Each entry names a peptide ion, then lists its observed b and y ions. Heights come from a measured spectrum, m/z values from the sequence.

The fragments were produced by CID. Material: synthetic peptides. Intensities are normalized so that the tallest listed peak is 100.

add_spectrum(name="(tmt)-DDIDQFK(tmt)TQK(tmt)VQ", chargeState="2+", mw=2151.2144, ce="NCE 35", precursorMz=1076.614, mass=[345.197, 460.224, 573.308, 603.403, 660.864, 668.921, 688.335, 731.461, 732.951, 775.417, 790.464, 816.394, 832.509, 847.006, 904.520, 954.046, 963.462, 1003.580, 1189.767, 1320.720, 1336.835, 1421.768, 1464.894, 1549.826, 1579.921, 1693.005, 1808.032], relInt=[11, 13, 6, 6, 5, 4, 57, 6, 47, 3, 5, 9, 13, 32, 59, 55, 8, 100, 7, 9, 5, 2, 39, 5, 3, 7, 12], label=["b1+", "b2+", "b3+", "y3+", "b7++", "y7++", "b4+", "y4+", "y8++", "b9++", "y9++", "b5+", "y5+", "y10++", "y11++", "b10++", "b6+", "b11++", "y6+", "b7+", "y7+", "b8+", "y8+", "b9+", "y9+", "y10+", "y11+"])

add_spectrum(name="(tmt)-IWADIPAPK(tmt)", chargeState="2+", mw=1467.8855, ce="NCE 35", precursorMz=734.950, mass=[343.254, 376.276, 377.755, 473.328, 529.334, 544.366, 600.371, 641.418, 715.398, 754.502, 828.482, 869.529, 925.534, 940.567, 996.572, 1093.624, 1126.646], relInt=[22, 10, 1, 62, 12, 6, 10, 88, 100, 50, 75, 11, 4, 12, 18, 1, 24], label=["b1+", "y1+", "y5++", "y2+", "b2+", "y3+", "b3+", "y4+", "b4+", "y5+", "b5+", "y6+", "b6+", "y7+", "b7+", "b8+", "y8+"])

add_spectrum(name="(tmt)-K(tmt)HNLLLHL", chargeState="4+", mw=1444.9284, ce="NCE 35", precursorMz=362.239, mass=[132.102, 242.167, 248.168, 269.161, 280.181, 294.218, 304.710, 317.876, 382.245, 393.266, 419.769, 430.261, 438.952, 476.311, 495.329, 532.853, 587.428, 589.395, 608.413, 722.456], relInt=[11, 6, 3, 15, 100, 16, 4, 99, 35, 6, 72, 34, 89, 35, 74, 16, 4, 86, 6, 1], label=["y1+", "b2+++", "y4++", "y2+", "b3+++", "b1++", "y5++", "b4+++", "y3+", "b6+++", "b3++", "y7++", "b7+++", "b4++", "y4+", "b5++", "b1+", "b6++", "y5+", "y6+"])

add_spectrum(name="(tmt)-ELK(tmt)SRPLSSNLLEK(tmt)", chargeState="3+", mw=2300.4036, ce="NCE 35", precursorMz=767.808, mass=[359.213, 376.276, 415.281, 472.297, 505.318, 536.848, 615.369, 618.402, 685.432, 693.419, 728.948, 731.486, 736.935, 785.969, 829.555, 842.512, 845.529, 899.054, 915.564, 916.587, 932.561, 963.575, 972.106, 1019.593, 1072.688, 1229.730], relInt=[4, 21, 4, 2, 13, 17, 4, 12, 2, 12, 4, 31, 17, 13, 8, 13, 4, 17, 8, 4, 6, 37, 6, 2, 100, 15], label=["b1+", "y1+", "b3++", "b2+", "y2+", "b5++", "y9++", "y3+", "b8++", "y10++", "b9++", "y4+", "y11++", "b10++", "b3+", "b11++", "y5+", "b12++", "y12++", "b4+", "y6+", "b13++", "y13++", "y7+", "b5+", "y9+"])

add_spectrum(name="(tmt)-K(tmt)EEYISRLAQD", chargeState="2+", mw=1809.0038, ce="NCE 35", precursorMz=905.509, mass=[547.777, 561.334, 587.428, 602.326, 604.850, 682.901, 689.358, 716.471, 739.443, 774.961, 802.442, 838.990, 845.513, 965.505, 1008.577, 1094.548, 1121.661, 1208.693, 1223.590, 1548.915], relInt=[2, 7, 15, 3, 4, 28, 9, 18, 14, 35, 6, 100, 19, 19, 10, 14, 7, 3, 11, 1], label=["y9++", "b5++", "b1+", "y5+", "b6++", "b7++", "y6+", "b2+", "b8++", "b9++", "y7+", "b10++", "b3+", "y8+", "b4+", "y9+", "b5+", "b6+", "y10+", "b9+"])

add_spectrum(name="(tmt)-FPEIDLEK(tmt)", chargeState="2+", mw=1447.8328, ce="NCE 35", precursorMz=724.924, mass=[376.276, 377.239, 474.291, 488.282, 505.318, 603.334, 618.402, 733.429, 831.445, 846.513, 944.529, 975.556, 1072.609, 1073.572], relInt=[19, 43, 2, 1, 8, 15, 52, 10, 43, 15, 4, 3, 100, 44], label=["y1+", "b1+", "b2+", "y6++", "y2+", "b3+", "y3+", "y4+", "b5+", "y5+", "b6+", "y6+", "y7+", "b7+"])

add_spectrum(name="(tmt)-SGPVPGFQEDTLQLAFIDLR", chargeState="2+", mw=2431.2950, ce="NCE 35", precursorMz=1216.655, mass=[374.224, 403.230, 471.276, 516.314, 570.345, 663.382, 667.398, 724.419, 734.420, 847.504, 871.488, 931.986, 975.562, 981.520, 999.546, 1058.557, 1088.646, 1128.589, 1189.694, 1243.616, 1304.721, 1344.663, 1433.763, 1457.747, 1561.822, 1585.806, 1698.890, 1708.891, 1765.912, 1769.927, 1862.965, 1916.996, 1962.033], relInt=[6, 4, 5, 3, 71, 13, 1, 7, 16, 14, 13, 19, 10, 1, 12, 4, 10, 16, 74, 53, 19, 6, 12, 11, 10, 15, 13, 6, 6, 13, 100, 8, 1], label=["b2+", "y3+", "b3+", "y4+", "b4+", "y5+", "b5+", "b6+", "y6+", "y7+", "b7+", "y16++", "y8+", "y17++", "b8+", "y19++", "y9+", "b9+", "y10+", "b10+", "y11+", "b11+", "y12+", "b12+", "y13+", "b13+", "b14+", "y14+", "y15+", "b15+", "y16+", "b16+", "y17+"])

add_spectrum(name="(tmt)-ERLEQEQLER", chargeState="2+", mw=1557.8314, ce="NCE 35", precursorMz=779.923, mass=[304.162, 359.213, 417.246, 443.253, 507.775, 515.314, 545.304, 571.804, 600.820, 628.398, 674.347, 692.867, 757.441, 802.405, 885.499, 931.448, 1014.542, 1044.532, 1142.600, 1200.633, 1255.684, 1384.727], relInt=[3, 12, 5, 2, 8, 18, 64, 29, 100, 34, 9, 77, 75, 55, 12, 12, 65, 35, 11, 5, 15, 95], label=["y2+", "b1+", "y3+", "b5++", "b6++", "b2+", "y4+", "b7++", "y9++", "b3+", "y5+", "b9++", "b4+", "y6+", "b5+", "y7+", "b6+", "y8+", "b7+", "y9+", "b8+", "b9+"])

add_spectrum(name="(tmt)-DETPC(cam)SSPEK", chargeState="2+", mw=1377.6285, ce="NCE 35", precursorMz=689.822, mass=[274.140, 276.155, 345.197, 373.208, 402.681, 460.240, 474.240, 517.727, 547.272, 575.287, 672.340, 707.303, 804.356, 832.371, 905.403, 919.403, 1006.435, 1034.446, 1232.530], relInt=[1, 3, 20, 36, 2, 10, 12, 3, 13, 41, 100, 7, 18, 15, 8, 7, 50, 6, 15], label=["y5++", "y2+", "b1+", "y3+", "y7++", "y4+", "b2+", "y9++", "y5+", "b3+", "b4+", "y6+", "y7+", "b5+", "y8+", "b6+", "b7+", "y9+", "b9+"])